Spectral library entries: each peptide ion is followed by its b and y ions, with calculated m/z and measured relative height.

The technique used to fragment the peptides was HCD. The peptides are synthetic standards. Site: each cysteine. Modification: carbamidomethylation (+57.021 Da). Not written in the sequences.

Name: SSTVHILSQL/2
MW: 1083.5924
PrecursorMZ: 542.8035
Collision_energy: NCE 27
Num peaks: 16
132.102 50 y1
175.071 21 b2
260.160 16 y2
347.193 22 y3
355.713 13 y6^2
369.711 5 b7^2
413.227 9 b8^2
460.277 3 y4
477.256 16 b9^2
512.246 24 b5
625.330 53 b6
710.420 12 y6
738.414 100 b7
825.446 41 b8
910.536 13 y8
953.505 46 b9

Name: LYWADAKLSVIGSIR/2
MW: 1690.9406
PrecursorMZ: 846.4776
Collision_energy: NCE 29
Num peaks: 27
175.119 9 y1
277.155 17 b2
288.203 2 y2
375.235 4 y3
432.257 19 y4
463.234 22 b3
522.332 6 y10^2
534.271 17 b4
545.341 16 y5
579.846 7 y11^2
615.364 12 y12^2
644.409 9 y6
649.298 14 b5
708.404 100 y13^2
720.335 10 b6
731.441 45 y7
789.936 27 y14^2
844.525 66 y8
848.430 7 b7
961.514 15 b8
972.620 35 y9
1043.657 28 y10
1048.546 2 b9
1158.684 38 y11
1229.721 34 y12
1260.699 2 b11
1415.801 13 y13

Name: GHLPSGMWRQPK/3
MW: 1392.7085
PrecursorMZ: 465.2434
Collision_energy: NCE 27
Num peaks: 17
147.113 2 y1
195.088 52 b2
244.166 5 y2
308.172 24 b3
357.706 1 y5^2
451.737 3 y7^2
495.253 5 y8^2
528.325 2 y4
543.779 100 y9^2
549.278 3 b6
575.782 3 b10^2
600.321 54 y10^2
680.318 2 b7
714.405 5 y5
845.445 1 y6
902.466 3 y7
989.499 6 y8

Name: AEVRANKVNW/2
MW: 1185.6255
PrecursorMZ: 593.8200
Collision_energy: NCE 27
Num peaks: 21
201.087 11 b2
205.097 12 y1
300.155 1 b3
319.140 70 y2
385.219 4 b7^2
418.208 6 y3
434.754 20 b8^2
456.257 7 b4
491.775 67 b9^2
493.780 84 y8^2
527.294 3 b5
546.303 3 y4
558.301 4 y9^2
641.337 18 b6
660.346 2 y5
731.383 4 y6
769.432 38 b7
868.500 100 b8
887.485 2 y7
982.543 8 b9
986.553 3 y8